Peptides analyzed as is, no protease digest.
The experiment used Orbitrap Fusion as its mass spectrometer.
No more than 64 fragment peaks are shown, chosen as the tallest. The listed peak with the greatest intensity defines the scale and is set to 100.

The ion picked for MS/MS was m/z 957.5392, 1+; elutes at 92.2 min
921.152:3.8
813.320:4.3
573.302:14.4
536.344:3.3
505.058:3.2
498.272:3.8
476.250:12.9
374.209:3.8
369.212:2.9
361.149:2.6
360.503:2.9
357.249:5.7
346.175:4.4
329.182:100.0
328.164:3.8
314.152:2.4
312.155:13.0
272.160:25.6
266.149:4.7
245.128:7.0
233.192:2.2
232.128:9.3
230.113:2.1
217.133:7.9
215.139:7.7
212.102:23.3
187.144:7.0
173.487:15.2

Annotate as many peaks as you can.
y2 = 232.13, y3 = 329.18, y4 = 476.25, y5 = 573.30, b2 = 215.14, b3 = 272.16, a2 = 187.14, internal PN = 212.10, internal PF-CO = 217.13, internal PF = 245.13

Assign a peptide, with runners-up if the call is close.
1) TIGIPFPNV: high

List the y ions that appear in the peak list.
y2, y3, y4 and y5.

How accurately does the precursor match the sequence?
Calculated m/z 957.5404 implies an error of -1.2 ppm.